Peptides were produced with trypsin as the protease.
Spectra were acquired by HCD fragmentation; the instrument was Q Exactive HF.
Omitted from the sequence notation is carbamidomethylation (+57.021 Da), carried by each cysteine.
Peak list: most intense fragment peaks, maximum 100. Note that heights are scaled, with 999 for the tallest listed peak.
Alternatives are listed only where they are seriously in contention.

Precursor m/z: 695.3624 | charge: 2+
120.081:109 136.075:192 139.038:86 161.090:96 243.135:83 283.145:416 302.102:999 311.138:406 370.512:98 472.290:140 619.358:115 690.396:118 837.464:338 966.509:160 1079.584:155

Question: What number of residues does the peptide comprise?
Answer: Peptide length = 11 residues.

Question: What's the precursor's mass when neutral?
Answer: Result 1388.710 Da; calc: (m/z − 1.00728) × 2.

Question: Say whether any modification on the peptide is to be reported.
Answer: No, none to report.

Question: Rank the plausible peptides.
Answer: YFLEFAFPTVR
Probability: 99%
Not ruled out: none

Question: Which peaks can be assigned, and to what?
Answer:
283.145  a(2)
311.138  b(2)
837.464  y(7)
136.075  imm Y
966.509  y(8)
1079.584  y(9)
472.290  y(4)
690.396  y(6)
619.358  y(5)
120.081  imm F
243.135  LE internal

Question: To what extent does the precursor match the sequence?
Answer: Computed m/z 695.3637, giving -1.9 ppm error.

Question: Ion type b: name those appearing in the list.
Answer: b2.

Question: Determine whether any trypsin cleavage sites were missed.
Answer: Zero missed sites.